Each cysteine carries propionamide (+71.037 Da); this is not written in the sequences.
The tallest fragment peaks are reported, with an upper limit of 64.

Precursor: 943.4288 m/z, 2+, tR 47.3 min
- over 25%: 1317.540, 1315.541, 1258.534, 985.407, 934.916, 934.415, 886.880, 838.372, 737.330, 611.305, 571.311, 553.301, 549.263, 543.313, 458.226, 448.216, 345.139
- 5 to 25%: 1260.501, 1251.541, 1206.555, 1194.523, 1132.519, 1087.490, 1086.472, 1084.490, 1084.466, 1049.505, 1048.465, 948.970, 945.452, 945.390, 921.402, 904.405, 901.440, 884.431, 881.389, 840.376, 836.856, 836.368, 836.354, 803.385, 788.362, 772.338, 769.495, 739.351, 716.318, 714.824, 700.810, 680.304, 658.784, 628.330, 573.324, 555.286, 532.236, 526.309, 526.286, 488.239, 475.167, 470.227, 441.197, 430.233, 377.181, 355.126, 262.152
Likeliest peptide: ITENIGCVM(+15.99)TGMTADSR, 99%
Modified residues: oxidation on M9 | Calculated mass: 1884.8380 Da | Error: +2.7 ppm | Share of listed intensity explained: 74% | Bonds covered: 14 of 16 | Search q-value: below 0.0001 | Protein: Proteasome subunit alpha type-6 (PSMA6, P60900) | Protein positions: 72-88 | Species: Homo sapiens
Ion assignments: 262.15 y2, 345.14 internal TEN, 377.18 y3, 430.23 a4, 441.20 b4-NH3, 448.22 y4, 458.23 b4, 532.24 y5-NH3, 543.31 a5, 549.26 y5, 553.30 b5-H2O, 571.31 b5, 611.31 b6-NH3, 628.33 b6, 680.30 y6, 714.82 y13++, 737.33 y7, 836.35 y15++, 836.86 y15++ iso1, 838.37 y8, 884.43 b8-NH3, 886.88 y16++, 901.44 b8, 934.42 prec-H2O++, 934.92 prec-NH3++, 985.41 y9, 1048.47 b9, 1084.47 y10, 1132.52 b10-NH3, 1194.52 y11-CH4SO, 1206.56 b11, 1251.54 y12-CH4SO, 1258.53 y11, 1315.54 y12

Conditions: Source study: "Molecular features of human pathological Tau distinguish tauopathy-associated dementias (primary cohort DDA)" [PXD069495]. Sample organism: Homo sapiens. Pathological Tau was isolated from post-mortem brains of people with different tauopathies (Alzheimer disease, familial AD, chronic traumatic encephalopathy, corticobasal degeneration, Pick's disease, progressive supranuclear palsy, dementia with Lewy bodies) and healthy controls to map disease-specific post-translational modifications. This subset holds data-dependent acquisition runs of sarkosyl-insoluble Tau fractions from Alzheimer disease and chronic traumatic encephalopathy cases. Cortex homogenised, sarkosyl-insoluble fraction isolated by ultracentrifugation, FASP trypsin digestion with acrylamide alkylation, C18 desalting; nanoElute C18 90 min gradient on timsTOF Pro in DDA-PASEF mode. Conditions of this sample: material: cerebral cortex; clinical group: chronic traumatic encephalopathy; extract: sarkosyl-insoluble fraction. Proteolysis was carried out with trypsin. The mass spectrometer was timsTOF Pro.